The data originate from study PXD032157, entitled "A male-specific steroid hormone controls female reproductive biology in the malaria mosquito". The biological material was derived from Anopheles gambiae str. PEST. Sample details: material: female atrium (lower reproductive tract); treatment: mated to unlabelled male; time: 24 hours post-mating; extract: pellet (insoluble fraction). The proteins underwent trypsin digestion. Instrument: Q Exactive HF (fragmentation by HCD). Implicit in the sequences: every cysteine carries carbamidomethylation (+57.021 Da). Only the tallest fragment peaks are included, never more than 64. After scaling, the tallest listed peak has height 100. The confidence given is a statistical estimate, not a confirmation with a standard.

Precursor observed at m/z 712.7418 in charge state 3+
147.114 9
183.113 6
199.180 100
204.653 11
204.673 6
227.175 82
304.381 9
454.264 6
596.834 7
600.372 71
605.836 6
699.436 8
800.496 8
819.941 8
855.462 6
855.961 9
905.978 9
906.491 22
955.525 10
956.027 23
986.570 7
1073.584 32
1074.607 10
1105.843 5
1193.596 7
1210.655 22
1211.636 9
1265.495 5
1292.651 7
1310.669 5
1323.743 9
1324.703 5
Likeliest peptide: ILVTATDVLHSWTVPSLGVK
Assignment confidence: secure
Mods: none; Elemental formula: C99H162N24O28; Mass error: +2.1 ppm; Bond coverage: 12 of 19; Neutral mass: 2135.204 Da; Order taken from the database: T6-V8, P15-V19
Fragment ions:
147.114: y1
600.372: y6
699.436: y7
800.496: y8
986.570: y9
1073.584: y10
1210.655: y11
605.836: y11^2
1323.743: y12
819.941: y15^2
855.462: y16^2
905.978: y17^2
955.525: y18^2
227.175: b2
596.834: y11-H2O^2
199.180: a2
454.264: int(PSLGV)
855.961: y16^2 iso1